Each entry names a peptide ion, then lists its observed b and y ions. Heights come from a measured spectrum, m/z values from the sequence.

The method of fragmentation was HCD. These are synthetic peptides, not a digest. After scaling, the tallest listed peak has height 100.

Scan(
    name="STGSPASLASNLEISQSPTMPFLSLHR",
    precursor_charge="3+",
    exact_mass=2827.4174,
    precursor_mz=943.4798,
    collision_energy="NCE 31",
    mass_to_charge=[175.119, 189.087, 246.108, 312.178, 313.193, 333.140, 425.262, 430.193, 435.253, 512.294, 599.824, 625.378, 643.340, 701.346, 772.446, 869.499, 1064.546, 1086.543, 1101.587, 1164.604, 1198.640, 1215.585, 1248.649, 1285.672, 1413.731, 1500.763],
    rel_int=[33, 32, 14, 10, 5, 31, 5, 6, 10, 21, 25, 8, 6, 7, 15, 100, 17, 9, 18, 21, 81, 17, 31, 42, 14, 25],
    ion=["y1", "b2", "b3", "y2", "y5^2", "b4", "y3", "b5", "y7^2", "y4", "y10^2", "y5", "y11^2", "b8", "y6", "y7", "y19^2", "b12", "y9", "y21^2", "y10", "b13", "y23^2", "y11", "y12", "y13"]
)

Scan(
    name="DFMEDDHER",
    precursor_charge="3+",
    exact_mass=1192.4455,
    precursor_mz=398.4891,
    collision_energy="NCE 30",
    mass_to_charge=[175.119, 221.114, 263.103, 278.627, 304.162, 336.141, 400.662, 441.220, 466.182, 556.247, 671.274, 800.317, 931.357],
    rel_int=[100, 30, 14, 34, 35, 29, 31, 71, 51, 37, 97, 87, 6],
    ion=["y1", "y3^2", "b2", "y4^2", "y2", "y5^2", "y6^2", "y3", "y7^2", "y4", "y5", "y6", "y7"]
)

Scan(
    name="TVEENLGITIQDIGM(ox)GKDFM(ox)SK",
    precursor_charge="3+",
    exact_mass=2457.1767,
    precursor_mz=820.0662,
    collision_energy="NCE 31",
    mass_to_charge=[147.113, 201.123, 234.145, 330.166, 528.249, 573.251, 573.270, 630.784, 643.276, 694.813, 751.355, 771.371, 801.879, 828.392, 858.421, 886.932, 943.474, 1000.495, 1032.449, 1065.016, 1129.538, 1145.533, 1388.618, 1501.703],
    rel_int=[41, 100, 10, 30, 22, 13, 13, 12, 11, 10, 12, 11, 36, 20, 12, 68, 20, 18, 39, 17, 26, 17, 19, 13],
    ion=["y1", "b2", "y2", "b3", "y4", "b5", "y10^2", "y11^2", "y5", "y12^2", "y13^2", "y6", "y14^2", "y7", "y15^2", "y16^2", "y17^2", "y18^2", "y9", "y19^2", "y20^2", "y10", "y12", "y13"]
)

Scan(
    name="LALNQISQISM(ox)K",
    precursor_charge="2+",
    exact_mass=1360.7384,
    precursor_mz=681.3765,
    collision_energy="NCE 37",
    mass_to_charge=[147.113, 185.128, 294.148, 298.213, 381.180, 412.255, 494.264, 540.314, 622.323, 653.398, 709.355, 740.430, 822.439, 868.489, 950.498, 1064.541, 1177.625],
    rel_int=[23, 100, 26, 15, 63, 13, 26, 11, 11, 2, 56, 2, 24, 5, 8, 10, 3],
    ion=["y1", "b2", "y2", "b3", "y3", "b4", "y4", "b5", "y5", "b6", "y6", "b7", "y7", "b8", "y8", "y9", "y10"]
)

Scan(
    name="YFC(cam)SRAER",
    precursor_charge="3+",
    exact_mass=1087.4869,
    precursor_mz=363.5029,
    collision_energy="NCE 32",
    mass_to_charge=[175.119, 266.154, 304.162, 309.670, 375.199, 389.685, 463.219, 618.332],
    rel_int=[66, 3, 5, 14, 16, 61, 100, 1],
    ion=["y1", "y4^2", "y2", "y5^2", "y3", "y6^2", "y7^2", "y5"]
)

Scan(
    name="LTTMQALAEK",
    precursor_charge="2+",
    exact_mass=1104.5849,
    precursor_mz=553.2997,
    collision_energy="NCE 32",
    mass_to_charge=[147.113, 215.139, 276.155, 316.187, 347.193, 395.710, 460.277, 531.314, 646.323, 659.372, 790.413, 830.444, 891.460, 992.508],
    rel_int=[60, 51, 14, 5, 36, 7, 22, 39, 5, 55, 48, 6, 100, 34],
    ion=["y1", "b2", "y2", "b3", "y3", "y7^2", "y4", "y5", "b6", "y6", "y7", "b8", "y8", "y9"]
)

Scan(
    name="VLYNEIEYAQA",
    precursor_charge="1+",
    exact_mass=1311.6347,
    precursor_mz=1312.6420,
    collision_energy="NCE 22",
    mass_to_charge=[581.257, 619.309, 694.341, 732.393, 861.435, 1024.499, 1095.536, 1100.490, 1223.594],
    rel_int=[5, 13, 10, 23, 46, 53, 100, 9, 55],
    ion=["y5", "b5", "y6", "b6", "b7", "b8", "b9", "y9", "b10"]
)

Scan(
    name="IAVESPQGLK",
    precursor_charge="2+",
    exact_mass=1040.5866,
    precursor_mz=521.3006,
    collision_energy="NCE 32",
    mass_to_charge=[147.113, 185.128, 260.197, 284.197, 317.218, 413.239, 429.240, 445.277, 542.330, 629.362, 758.404, 857.473, 928.510],
    rel_int=[7, 77, 3, 11, 11, 2, 4, 1, 39, 63, 78, 100, 65],
    ion=["y1", "b2", "y2", "b3", "y3", "b4", "y8^2", "y4", "y5", "y6", "y7", "y8", "y9"]
)

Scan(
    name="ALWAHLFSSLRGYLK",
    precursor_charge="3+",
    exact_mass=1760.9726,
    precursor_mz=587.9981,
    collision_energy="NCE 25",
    mass_to_charge=[147.113, 185.128, 260.197, 371.208, 375.237, 442.245, 535.803, 592.345, 660.875, 696.393, 751.899, 789.433, 808.441, 845.975, 1070.599],
    rel_int=[11, 19, 3, 7, 7, 5, 8, 9, 37, 60, 11, 100, 16, 4, 3],
    ion=["y1", "b2", "y2", "b3", "y6^2", "b4", "y9^2", "y10^2", "y11^2", "y12^2", "b13^2", "y13^2", "b14^2", "y14^2", "y9"]
)

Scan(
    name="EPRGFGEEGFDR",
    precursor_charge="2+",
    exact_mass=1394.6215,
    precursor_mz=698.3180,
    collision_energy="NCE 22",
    mass_to_charge=[175.119, 383.204, 494.236, 585.270, 623.278, 633.797, 773.358, 809.342, 902.400, 1013.432, 1221.517],
    rel_int=[4, 1, 2, 3, 2, 100, 1, 1, 1, 1, 3],
    ion=["y1", "b3", "y4", "y10^2", "y5", "y11^2", "b7", "y7", "b8", "y9", "b11"]
)